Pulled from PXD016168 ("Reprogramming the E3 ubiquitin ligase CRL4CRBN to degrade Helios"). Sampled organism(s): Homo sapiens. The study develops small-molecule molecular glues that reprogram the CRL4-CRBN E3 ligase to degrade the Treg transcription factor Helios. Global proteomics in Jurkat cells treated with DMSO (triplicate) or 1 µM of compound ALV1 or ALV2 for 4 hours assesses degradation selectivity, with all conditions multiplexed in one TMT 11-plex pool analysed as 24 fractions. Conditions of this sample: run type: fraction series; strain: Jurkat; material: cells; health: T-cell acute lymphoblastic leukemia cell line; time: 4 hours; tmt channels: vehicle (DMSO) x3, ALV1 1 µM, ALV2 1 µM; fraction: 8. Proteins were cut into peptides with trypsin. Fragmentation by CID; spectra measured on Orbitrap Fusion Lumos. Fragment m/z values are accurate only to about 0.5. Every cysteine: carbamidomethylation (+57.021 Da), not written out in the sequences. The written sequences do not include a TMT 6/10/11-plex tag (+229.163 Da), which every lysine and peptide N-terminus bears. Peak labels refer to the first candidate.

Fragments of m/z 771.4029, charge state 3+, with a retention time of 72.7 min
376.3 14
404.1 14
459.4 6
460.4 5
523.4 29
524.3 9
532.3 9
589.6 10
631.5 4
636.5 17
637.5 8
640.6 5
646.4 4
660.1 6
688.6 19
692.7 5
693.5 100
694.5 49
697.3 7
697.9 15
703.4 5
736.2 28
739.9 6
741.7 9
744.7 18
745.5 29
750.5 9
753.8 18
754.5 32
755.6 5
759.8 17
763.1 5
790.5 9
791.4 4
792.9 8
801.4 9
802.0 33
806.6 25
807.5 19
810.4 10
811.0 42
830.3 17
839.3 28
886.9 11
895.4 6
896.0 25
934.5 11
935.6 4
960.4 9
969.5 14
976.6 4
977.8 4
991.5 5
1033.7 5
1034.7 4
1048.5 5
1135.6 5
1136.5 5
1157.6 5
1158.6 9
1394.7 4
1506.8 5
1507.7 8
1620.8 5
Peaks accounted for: y(1) at 376.3; y(2) at 523.4; y(3) at 636.5; y(4) at 693.5; y(5) at 806.6; y(5)++ at 404.1; y(7) at 976.6; y(8) at 1033.7; y(10)++ at 589.6; b(4) at 532.3; b(6) at 646.4; b(7) at 703.4; b(8) at 790.5; b(10) at 934.5; b(11) at 991.5; b(12) at 1048.5; b(13) at 1135.6; b(15)++ at 640.6; b(17)++ at 697.3; b(18) at 1506.8; b(18)++ at 753.8; b(19)++ at 810.4; b(20)++ at 839.3; b(21)++ at 895.4; b(15)-H2O++ at 631.5; b(17)-H2O++ at 688.6; b(19)-H2O++ at 801.4; y(2) isotope at 524.3; y(3) isotope at 637.5; y(4) isotope at 694.5; b(8) isotope at 791.4; b(10) isotope at 935.6
Possible identities:
1. SSGAGGGSGSGGSGSGGLIGLM(+15.99)K: 99%
PTMs: oxidation on M22
Calculated mass: 2311.1844 Da
Bond coverage: 16 of 22
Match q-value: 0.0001
Protein's organism: Homo sapiens